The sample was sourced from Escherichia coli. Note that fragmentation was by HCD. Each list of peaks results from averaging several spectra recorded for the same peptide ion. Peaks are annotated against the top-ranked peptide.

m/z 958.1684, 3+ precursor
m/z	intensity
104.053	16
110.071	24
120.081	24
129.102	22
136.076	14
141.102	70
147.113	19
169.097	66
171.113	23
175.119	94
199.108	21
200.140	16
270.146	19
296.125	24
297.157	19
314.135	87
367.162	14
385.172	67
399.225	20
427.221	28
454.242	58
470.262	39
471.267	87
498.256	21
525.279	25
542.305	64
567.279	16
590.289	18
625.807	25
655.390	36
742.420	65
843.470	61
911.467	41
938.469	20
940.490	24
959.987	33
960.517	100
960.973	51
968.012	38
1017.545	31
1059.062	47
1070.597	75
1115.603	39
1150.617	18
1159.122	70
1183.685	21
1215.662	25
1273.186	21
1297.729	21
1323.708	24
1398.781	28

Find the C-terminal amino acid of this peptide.
That is arginine (R).

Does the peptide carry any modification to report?
Yes. Mods: oxidation on M8 and oxidation on M13.

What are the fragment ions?
175.119 [y1] | 471.267 [y4] | 542.305 [y5] | 655.390 [y6] | 742.420 [y7] | 843.470 [y8] | 1070.597 [y10] | 1183.685 [y11] | 1297.729 [y12] | 1398.781 [y13] | 169.097 [b2] | 270.146 [b3] | 385.172 [b4] | 498.256 [b5] | 454.242 [y4-NH3] | 525.279 [y5-NH3] | 940.490 [y9-NH3] | 367.162 [b4-H2O] | 567.279 [b6-H2O] | 141.102 [a2] | 470.262 [a5] | 171.113 [int. LG] | 199.108 [int. PT] | 296.125 [int. PTD-H2O] | 297.157 [int. PAQ] | 314.135 [int. PTD] | 427.221 [int. PTDL] | 104.053 [imm M]

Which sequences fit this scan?
APTDLSLM[Oxidation]VLGNM[Oxidation]VTNLINTSIAPAQR [high]